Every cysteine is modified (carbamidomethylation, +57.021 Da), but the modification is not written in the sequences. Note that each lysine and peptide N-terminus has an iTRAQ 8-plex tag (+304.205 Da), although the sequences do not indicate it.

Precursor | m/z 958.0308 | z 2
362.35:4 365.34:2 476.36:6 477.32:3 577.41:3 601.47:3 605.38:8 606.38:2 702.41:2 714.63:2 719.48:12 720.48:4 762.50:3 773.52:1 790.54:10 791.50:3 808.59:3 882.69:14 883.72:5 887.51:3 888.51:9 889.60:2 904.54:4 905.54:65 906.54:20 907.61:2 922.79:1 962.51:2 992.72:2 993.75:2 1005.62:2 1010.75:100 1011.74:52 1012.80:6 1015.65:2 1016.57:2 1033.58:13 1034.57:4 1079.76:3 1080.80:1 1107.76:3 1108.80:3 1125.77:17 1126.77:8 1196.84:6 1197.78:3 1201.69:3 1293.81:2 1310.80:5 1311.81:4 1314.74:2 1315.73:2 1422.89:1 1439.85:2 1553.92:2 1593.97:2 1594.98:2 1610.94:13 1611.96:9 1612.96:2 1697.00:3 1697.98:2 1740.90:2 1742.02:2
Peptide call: GNENAN[Deamidated]GAPAITLLVR
ID confidence: 99%
Other possibilities: -
PTMs: deamidation on N6; Formula: C75[13C]7H139N24[15N]O27; Calculated mass: 1914.0477 Da; Precursor error: -0.4 ppm; Explained intensity: 85%; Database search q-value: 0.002
Ion assignments: 362.35 -> b1 | 476.36 -> b2 | 577.41 -> a3 | 601.47 -> y5 | 605.38 -> b3 | 606.38 -> b3 isotope | 702.41 -> b4-NH3 | 714.63 -> y6 | 719.48 -> b4 | 762.50 -> a5 | 773.52 -> b5-NH3 | 790.54 -> b5 | 791.50 -> b5 isotope | 882.69 -> y8 | 883.72 -> y8 isotope | 887.51 -> b6-H2O | 888.51 -> b6-NH3 | 889.60 -> b6-NH3 isotope | 905.54 -> b6 | 906.54 -> b6 isotope | 962.51 -> b7 | 992.72 -> y10-H2O | 993.75 -> y10-NH3 | 1010.75 -> y10 | 1011.74 -> y10 isotope | 1016.57 -> b8-NH3 | 1033.58 -> b8 | 1034.57 -> b8 isotope | 1107.76 -> y11-H2O | 1125.77 -> y11 | 1126.77 -> y11 isotope | 1196.84 -> y12 | 1197.78 -> y12 isotope | 1201.69 -> b10 | 1310.80 -> y13 | 1311.81 -> y13 isotope | 1314.74 -> b11 | 1315.73 -> b11 isotope | 1553.92 -> y15

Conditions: Material from Rattus rattus was analysed. Experimental condition: material: INS-1E insulinoma cells; strain: INS-1E. enzyme=trypsin. Acquired on LTQ Orbitrap Velos with CID. Fragments were measured at unit resolution, so match them within 0.5 m/z.